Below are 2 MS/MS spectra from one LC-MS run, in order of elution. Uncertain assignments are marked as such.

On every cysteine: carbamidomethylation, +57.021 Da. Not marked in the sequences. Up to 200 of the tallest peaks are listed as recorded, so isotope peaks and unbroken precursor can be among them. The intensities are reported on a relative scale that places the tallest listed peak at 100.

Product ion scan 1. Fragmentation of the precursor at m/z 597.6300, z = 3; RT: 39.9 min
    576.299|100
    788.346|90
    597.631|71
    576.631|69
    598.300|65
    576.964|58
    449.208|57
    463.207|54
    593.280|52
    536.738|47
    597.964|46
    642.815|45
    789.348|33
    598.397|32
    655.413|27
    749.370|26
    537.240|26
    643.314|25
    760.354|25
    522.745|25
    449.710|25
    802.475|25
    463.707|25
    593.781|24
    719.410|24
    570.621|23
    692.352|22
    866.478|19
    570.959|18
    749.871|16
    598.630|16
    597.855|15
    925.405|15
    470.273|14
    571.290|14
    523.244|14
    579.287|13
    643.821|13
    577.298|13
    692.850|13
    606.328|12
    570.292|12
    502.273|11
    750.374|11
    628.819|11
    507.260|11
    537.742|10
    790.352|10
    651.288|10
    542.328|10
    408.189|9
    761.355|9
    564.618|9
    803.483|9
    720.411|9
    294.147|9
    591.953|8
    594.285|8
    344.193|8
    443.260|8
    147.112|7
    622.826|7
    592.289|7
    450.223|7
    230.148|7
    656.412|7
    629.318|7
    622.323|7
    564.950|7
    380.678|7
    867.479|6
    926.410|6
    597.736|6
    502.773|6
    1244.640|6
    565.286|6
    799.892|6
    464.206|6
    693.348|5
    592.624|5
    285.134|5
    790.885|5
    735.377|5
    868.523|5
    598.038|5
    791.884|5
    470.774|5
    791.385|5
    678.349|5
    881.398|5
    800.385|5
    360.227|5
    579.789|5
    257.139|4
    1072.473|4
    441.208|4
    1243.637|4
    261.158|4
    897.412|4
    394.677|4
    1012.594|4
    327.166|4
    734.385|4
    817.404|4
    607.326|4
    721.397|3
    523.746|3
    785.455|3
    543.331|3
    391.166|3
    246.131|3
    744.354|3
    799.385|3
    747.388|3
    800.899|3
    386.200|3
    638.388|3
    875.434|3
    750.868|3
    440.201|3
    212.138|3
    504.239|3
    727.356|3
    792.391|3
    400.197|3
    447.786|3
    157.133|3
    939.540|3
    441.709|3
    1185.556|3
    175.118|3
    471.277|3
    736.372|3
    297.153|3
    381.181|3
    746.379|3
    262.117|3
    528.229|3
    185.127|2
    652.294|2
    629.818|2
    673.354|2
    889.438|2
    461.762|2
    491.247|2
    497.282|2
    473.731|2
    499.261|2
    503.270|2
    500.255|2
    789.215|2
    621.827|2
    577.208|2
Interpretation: FREW(diox)HHFLVVNM(ox)K (prob. 85%); else something unlisted (prob. 15%)
Elemental formula: C83H119N23O20S | Monoisotopic mass: 1789.8722 Da | Bond coverage: 10 of 12
Labelled peaks: 576.299 is precursor-CH4SO³⁺, 788.346 is b5, 597.631 is precursor³⁺, 576.631 is precursor-CH4SO³⁺ isotope, 598.300 is precursor³⁺ 2nd isotope, 576.964 is precursor-CH4SO³⁺ 2nd isotope, 463.207 is b6²⁺, 593.280 is b8²⁺, 536.738 is b7²⁺, 597.964 is precursor³⁺ isotope, 642.815 is b9²⁺, 789.348 is b5 isotope, 655.413 is y6-CH4SO, 749.370 is b11²⁺, 537.240 is b7²⁺ isotope, 643.314 is b9²⁺ isotope, 760.354 is a5, 802.475 is y7-CH4SO, 463.707 is b6²⁺ isotope, 593.781 is b8²⁺ isotope, 719.410 is y6, 692.352 is b10²⁺, 866.478 is y7, 749.871 is b11²⁺ isotope, 598.630 is precursor³⁺ 3rd isotope, 925.405 is b6, 470.273 is y8-CH4SO²⁺, 643.821 is b9²⁺ 2nd isotope, 577.298 is precursor-CH4SO³⁺ 3rd isotope, 692.850 is b10²⁺ isotope, 606.328 is y5, 502.273 is y8²⁺, 750.374 is b11²⁺ 2nd isotope, 507.260 is y4, 537.742 is b7²⁺ 2nd isotope, 790.352 is b5 2nd isotope, 651.288 is b4, 542.328 is y5-CH4SO, 408.189 is y3, 761.355 is a5 isotope, 803.483 is y7-CH4SO isotope, 720.411 is y6 isotope, 294.147 is y2, 591.953 is precursor-NH3³⁺, 594.285 is b8²⁺ 2nd isotope, 344.193 is y3-CH4SO, 443.260 is y4-CH4SO, 147.112 is y1, 592.289 is precursor-NH3³⁺ isotope, 230.148 is y2-CH4SO, 656.412 is y6-CH4SO isotope, 867.479 is y7 isotope, 926.410 is b6 isotope, 502.773 is y8²⁺ isotope, 464.206 is b6²⁺ 2nd isotope, 693.348 is b10²⁺ 2nd isotope, 592.624 is precursor-NH3³⁺ 2nd isotope, 285.134 is internal HF, 470.774 is y8-CH4SO²⁺ isotope, 360.227 is internal FLV, 257.139 is internal HF-CO, 1072.473 is b7, 261.158 is internal FL, 897.412 is a6, 394.677 is b5²⁺, 607.326 is y5 isotope, 543.331 is y5-CH4SO isotope, 391.166 is y3-NH3, 744.354 is y11²⁺, 939.540 is y8-CH4SO, 1185.556 is b8, 471.277 is y8-CH4SO²⁺ 2nd isotope, 528.229 is b7-NH3²⁺, 652.294 is b4 isotope, 503.270 is y8²⁺ 2nd isotope

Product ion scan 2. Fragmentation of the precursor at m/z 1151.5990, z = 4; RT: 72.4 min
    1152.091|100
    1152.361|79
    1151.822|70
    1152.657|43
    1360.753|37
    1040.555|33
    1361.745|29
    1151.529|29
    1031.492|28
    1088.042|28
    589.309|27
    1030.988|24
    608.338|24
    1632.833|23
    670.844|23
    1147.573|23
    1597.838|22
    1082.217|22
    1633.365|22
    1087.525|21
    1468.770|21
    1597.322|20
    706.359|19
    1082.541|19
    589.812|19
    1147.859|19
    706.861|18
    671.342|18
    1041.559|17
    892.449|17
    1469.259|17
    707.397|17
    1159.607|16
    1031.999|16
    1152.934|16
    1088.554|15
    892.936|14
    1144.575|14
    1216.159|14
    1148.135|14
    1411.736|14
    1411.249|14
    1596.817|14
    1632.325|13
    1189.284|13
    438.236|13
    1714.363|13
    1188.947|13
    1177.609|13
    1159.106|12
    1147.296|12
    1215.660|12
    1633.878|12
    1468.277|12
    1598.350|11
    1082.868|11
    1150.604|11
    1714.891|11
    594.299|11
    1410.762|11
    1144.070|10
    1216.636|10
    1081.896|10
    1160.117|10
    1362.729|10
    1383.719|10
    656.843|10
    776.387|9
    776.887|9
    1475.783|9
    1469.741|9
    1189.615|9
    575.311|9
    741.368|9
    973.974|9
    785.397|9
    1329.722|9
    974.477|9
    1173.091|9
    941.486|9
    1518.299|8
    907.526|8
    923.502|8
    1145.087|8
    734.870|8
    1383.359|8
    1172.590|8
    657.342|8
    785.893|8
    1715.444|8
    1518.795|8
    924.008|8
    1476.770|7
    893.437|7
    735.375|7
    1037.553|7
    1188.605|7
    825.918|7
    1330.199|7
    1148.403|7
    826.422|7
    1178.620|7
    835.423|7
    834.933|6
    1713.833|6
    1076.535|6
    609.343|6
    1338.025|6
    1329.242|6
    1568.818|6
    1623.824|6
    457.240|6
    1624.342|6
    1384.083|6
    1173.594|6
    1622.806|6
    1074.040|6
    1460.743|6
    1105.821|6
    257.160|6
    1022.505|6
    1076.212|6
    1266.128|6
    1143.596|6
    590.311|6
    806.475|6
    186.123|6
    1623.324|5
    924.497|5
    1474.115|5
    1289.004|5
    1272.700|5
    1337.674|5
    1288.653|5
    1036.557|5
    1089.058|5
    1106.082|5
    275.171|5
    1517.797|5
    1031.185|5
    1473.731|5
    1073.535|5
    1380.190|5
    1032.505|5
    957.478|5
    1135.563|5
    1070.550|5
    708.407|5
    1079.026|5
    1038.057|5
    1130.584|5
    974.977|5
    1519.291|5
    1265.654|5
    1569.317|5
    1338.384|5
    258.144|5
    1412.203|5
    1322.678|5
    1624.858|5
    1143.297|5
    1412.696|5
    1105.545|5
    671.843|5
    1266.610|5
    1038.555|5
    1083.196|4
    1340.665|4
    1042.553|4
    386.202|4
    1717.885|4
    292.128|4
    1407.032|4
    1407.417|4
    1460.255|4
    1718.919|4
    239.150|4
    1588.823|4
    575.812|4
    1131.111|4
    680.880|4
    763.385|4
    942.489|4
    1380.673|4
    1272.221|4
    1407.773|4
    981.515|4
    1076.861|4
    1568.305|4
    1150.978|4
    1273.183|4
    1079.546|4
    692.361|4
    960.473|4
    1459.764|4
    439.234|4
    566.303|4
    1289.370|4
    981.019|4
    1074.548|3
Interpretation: QEAHFSLVHYAGTVDYNILGWLQKNK(gg)DPLNETVVGLYQK selected as M+1 (prob. 55%); else QEAHFSLVHYAGTVDYNILGWLQK(gg)NKDPLNETVVGLYQK selected as M+1 (prob. 30%); else something unlisted (prob. 15%)
Too few site-determining ions to place the modification firmly.
Labelled peaks for the leading candidate: 1360.753 is y12, 608.338 is y5, 707.397 is y6, 438.236 is y3, 1475.783 is y13, 907.526 is y8, 1037.553 is y9 isotope, 609.343 is y5 isotope, 257.160 is y2-H2O, 806.475 is y7, 1036.557 is y9, 275.171 is y2, 258.144 is y2-NH3, 1266.610 is b11-NH3, 1038.555 is y9 2nd isotope, 1340.665 is b12, 1717.885 is y14, 680.880 is y12²⁺

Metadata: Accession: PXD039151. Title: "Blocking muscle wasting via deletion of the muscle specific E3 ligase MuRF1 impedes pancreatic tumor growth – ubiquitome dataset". Species sampled: Mus musculus. Conditions of this sample: material: tibialis anterior muscle (pooled); extract: diGly (K-ε-GG) ubiquitin remnant peptide enrichment. Proteins were proteolysed with trypsin. Data were collected with HCD fragmentation on Orbitrap Fusion Lumos.